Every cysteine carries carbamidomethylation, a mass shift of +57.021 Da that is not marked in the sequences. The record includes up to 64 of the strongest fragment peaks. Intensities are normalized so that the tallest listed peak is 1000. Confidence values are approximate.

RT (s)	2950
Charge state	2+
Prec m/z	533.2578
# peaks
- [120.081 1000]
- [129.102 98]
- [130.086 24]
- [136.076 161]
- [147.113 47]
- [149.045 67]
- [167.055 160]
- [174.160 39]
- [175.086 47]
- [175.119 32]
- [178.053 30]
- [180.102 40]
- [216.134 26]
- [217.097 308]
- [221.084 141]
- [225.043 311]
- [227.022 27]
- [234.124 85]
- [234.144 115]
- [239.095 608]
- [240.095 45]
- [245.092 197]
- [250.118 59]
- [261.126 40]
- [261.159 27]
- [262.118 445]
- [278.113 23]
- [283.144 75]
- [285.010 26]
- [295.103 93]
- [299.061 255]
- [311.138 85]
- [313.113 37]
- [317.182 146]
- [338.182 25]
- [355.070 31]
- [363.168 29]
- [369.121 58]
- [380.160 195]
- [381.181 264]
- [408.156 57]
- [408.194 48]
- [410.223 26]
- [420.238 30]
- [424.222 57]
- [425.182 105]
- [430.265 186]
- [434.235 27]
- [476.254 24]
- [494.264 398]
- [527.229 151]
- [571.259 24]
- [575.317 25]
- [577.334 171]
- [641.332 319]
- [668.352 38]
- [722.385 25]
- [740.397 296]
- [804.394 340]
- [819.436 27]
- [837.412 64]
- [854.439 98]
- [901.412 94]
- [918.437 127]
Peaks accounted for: 147.113 y1 +K; 234.144 y2 +S; 381.181 y3 +M[Oxidation]; 494.264 y4 +I; 641.332 y5 +F; 804.394 y6 +Y; 918.437 y7 +N; 262.118 b2 +FN; 425.182 b3 +Y; 129.102 y1-H2O; 130.086 y1-NH3; 216.134 y2-H2O; 317.182 y3-CH4SO; 363.168 y3-H2O; 430.265 y4-CH4SO; 476.254 y4-H2O; 577.334 y5-CH4SO; 740.397 y6-CH4SO; 854.439 y7-CH4SO; 901.412 y7-NH3; 245.092 b2-NH3; 408.156 b3-NH3; 234.124 a2; 250.118 internal NY-CO; 261.126 internal IM[Oxidation]; 261.159 internal FI; 278.113 internal NY; 283.144 internal YF-CO; 311.138 internal YF; 408.194 internal FIM[Oxidation]; 424.222 internal YFI; 571.259 internal YFIM[Oxidation]; 120.081 immonium F; 136.076 immonium Y
Rank 1: FNYFIM[Oxidation]SK - very strong
Molecular formula: C51H72N10O13S
Monoisotopic mass: 1064.5001 Da
Precursor error: +0.9 ppm
Matched intensity: 64%
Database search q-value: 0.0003
Order not shown by the fragments: none

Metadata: The protease here was trypsin. Spectrometer: Q Exactive HF.